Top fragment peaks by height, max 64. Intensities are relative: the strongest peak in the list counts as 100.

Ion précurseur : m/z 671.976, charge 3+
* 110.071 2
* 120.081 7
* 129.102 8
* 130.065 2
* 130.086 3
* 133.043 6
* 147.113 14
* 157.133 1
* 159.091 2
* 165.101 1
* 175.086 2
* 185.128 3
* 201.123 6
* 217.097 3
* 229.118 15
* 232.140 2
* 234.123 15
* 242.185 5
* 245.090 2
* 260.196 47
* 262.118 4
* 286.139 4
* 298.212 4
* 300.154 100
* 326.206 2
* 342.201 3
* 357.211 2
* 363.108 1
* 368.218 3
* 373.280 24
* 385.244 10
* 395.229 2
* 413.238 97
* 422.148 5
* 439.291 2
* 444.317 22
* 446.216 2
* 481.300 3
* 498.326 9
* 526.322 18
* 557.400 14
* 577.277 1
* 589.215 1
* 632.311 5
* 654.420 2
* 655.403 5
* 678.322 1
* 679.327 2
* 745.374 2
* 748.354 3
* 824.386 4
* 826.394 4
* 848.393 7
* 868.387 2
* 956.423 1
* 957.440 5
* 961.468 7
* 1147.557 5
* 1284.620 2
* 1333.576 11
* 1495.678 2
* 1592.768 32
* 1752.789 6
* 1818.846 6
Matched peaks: 110.071 is imm H | 120.081 is imm F | 129.102 is y1-H2O | 130.086 is y1-NH3 | 133.043 is imm C(cam) | 147.113 is y1 | 159.091 is imm W | 234.123 is a2 | 242.185 is y2-H2O | 245.090 is b2-NH3 | 260.196 is y2 | 262.118 is b2 | 357.211 is y3-H2O | 422.148 is b3 | 446.216 is int(PPNH) | 745.374 is int(PPNHWL) | 748.354 is y12++ | 848.393 is y7 | 868.387 is y14-NH3++ | 1147.557 is y9 | 1284.620 is y10 | 1592.768 is y13 | 1752.789 is y14
Matches: {"NFC(+57.02)PPNHWLSEQEDIK": "confident, 99%"}
Mods: carbamidomethylation on C3
Formula: C89H128N24O28S
Calculated mass: 2012.9051 Da
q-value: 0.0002
Precursor neutral mass: 2012.906 Da
Order not shown by the fragments: N1-F2, P5-N6, W8-L9, S10-D14

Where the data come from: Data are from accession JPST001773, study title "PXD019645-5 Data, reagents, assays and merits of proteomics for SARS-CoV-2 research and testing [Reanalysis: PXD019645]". enzyme=trypsin. Analysis was carried out on Orbitrap Fusion Lumos.